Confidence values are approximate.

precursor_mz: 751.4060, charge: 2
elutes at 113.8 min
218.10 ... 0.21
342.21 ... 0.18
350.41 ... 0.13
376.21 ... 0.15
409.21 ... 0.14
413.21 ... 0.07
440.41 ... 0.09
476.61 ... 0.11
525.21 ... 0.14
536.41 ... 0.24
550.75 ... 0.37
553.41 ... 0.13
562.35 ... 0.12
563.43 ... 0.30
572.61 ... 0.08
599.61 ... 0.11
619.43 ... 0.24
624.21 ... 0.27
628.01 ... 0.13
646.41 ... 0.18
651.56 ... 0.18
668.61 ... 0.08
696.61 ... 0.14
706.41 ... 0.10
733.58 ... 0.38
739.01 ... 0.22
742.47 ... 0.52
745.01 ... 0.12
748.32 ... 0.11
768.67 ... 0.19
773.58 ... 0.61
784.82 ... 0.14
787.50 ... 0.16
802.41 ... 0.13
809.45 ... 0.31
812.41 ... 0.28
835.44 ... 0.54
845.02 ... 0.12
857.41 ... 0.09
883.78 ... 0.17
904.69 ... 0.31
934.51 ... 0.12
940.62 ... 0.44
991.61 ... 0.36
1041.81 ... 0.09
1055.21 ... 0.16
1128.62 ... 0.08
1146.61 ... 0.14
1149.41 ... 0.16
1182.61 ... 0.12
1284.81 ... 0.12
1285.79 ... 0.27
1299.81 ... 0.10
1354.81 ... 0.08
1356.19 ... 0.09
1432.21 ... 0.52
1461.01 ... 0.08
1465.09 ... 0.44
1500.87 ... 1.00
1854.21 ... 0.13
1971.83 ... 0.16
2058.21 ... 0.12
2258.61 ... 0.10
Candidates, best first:
* NIQVLVTDGMGGVAK, probability 99%
Modified residues: none | Formula: C64H112N18O21S | Calculated monoisotopic mass: 1500.7970 Da | Precursor mass error: +0.3 ppm | Intensity explained: 22% | Cleavages seen: 8 of 14 | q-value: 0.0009 | From protein: Ig domain-containing protein (dnl_40960, A0A975GHS4) | Location: 453-467 | Measured neutral mass: 1500.797 Da
Peak assignments: 218.10: y2 +AK | 562.35: y6 | 619.43: y7 +G | 835.44: y9 +TD | 934.51: y10 +V | 1146.61: y12 +VL | 768.67: b7 | 883.78: b8 +D | 940.62: b9 +G | 1128.62: b11 +MG | 1284.81: b13 +GV | 413.21: y5-H2O | 742.47: parent-H2O 2+

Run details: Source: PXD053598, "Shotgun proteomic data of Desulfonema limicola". The biological source of the sample is Desulfonema limicola str. Jadebusen. Proteins were proteolysed with trypsin. The instrument in this experiment was Bruker Daltonics amaZon series. MS2 resolution: low (0.5 m/z tolerance).